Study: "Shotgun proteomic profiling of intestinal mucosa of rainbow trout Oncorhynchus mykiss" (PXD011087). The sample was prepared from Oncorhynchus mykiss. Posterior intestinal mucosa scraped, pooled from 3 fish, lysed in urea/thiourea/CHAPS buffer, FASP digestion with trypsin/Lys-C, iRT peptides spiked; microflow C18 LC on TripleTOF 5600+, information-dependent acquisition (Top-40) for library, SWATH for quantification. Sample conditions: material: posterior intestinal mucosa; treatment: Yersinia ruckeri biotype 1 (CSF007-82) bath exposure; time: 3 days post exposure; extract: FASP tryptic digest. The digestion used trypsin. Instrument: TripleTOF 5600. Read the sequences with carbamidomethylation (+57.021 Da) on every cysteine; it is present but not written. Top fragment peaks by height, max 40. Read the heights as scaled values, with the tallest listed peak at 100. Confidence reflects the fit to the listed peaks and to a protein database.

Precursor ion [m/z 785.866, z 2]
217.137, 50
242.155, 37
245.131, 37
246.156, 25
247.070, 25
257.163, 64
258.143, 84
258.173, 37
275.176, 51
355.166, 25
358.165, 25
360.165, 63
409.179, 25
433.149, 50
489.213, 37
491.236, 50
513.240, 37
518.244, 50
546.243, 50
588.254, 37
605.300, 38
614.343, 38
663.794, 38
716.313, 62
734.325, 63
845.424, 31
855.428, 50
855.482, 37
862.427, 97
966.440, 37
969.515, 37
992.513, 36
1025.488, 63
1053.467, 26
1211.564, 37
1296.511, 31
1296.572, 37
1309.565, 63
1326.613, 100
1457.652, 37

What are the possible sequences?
{"IMDWYKENTDQK": "high, 99%"}

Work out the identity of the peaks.
a2 = 217.14 | b2 = 245.13 | y2-H2O = 257.16 | y2-NH3 = 258.14 | y2 = 275.18 | b3 = 360.17 | y8++ = 513.24 | a4 = 518.24 | b4 = 546.24 | y5-NH3 = 588.25 | y5 = 605.30 | y10++ = 663.79 | y6-H2O = 716.31 | y6 = 734.33 | y7 = 862.43 | b7 = 966.44 | y8 = 1025.49 | y9 = 1211.56 | b10 = 1296.57 | y10-NH3 = 1309.57 | y10 = 1326.61 | y11 = 1457.65

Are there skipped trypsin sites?
1 left uncut: after K6.

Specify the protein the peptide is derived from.
Transaldolase (A0A8C7R2N5), residues 286 to 297 (not unique: other genes encoding it, 5).

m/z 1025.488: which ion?
m/z: 1025.488 | Ion: y8 | Description: the last 8 residues (YKENTDQK), charge 1+